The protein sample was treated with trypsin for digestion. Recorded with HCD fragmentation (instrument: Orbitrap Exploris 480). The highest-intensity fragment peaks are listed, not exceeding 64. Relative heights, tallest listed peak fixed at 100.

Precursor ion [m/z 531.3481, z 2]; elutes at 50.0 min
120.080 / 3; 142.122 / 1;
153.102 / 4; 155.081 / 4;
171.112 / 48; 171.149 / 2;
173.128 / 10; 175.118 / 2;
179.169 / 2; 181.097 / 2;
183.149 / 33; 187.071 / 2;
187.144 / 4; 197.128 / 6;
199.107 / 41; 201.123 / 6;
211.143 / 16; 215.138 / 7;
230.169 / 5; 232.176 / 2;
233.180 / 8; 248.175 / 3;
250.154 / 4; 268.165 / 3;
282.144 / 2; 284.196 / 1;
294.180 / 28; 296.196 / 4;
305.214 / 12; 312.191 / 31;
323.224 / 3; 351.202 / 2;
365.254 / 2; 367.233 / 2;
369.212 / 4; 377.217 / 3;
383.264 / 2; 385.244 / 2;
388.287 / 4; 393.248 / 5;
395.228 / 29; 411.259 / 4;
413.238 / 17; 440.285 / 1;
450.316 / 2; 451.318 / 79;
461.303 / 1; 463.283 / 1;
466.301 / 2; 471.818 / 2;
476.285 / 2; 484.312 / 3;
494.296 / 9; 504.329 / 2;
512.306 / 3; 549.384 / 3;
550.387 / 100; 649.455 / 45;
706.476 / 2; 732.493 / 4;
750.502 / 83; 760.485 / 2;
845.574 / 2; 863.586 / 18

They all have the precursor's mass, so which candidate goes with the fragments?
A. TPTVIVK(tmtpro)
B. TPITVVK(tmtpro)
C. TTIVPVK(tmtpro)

B, sequence TPITVVK(tmtpro).

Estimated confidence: firm
Assigned peaks: 451.318 = y1 | 550.387 = y2 | 649.455 = y3 | 750.502 = y4 | 863.586 = y5 | 199.107 = b2 | 312.191 = b3 | 413.238 = b4 | 512.306 = b5 | 732.493 = y4-H2O | 845.574 = y5-H2O | 471.818 = y6-H2O^2 | 181.097 = b2-H2O | 294.180 = b3-H2O | 395.228 = b4-H2O | 494.296 = b5-H2O | 171.112 = a2 | 284.196 = a3 | 385.244 = a4 | 484.312 = a5 | 173.128 = int(TV-CO) | 183.149 = int(PI-CO) | 187.144 = int(IT-CO) | 197.128 = int(IT-H2O) | 201.123 = int(TV) | 211.143 = int(PI) | 215.138 = int(IT) | 411.259 = int(PITV) | 305.214 = cleaved tag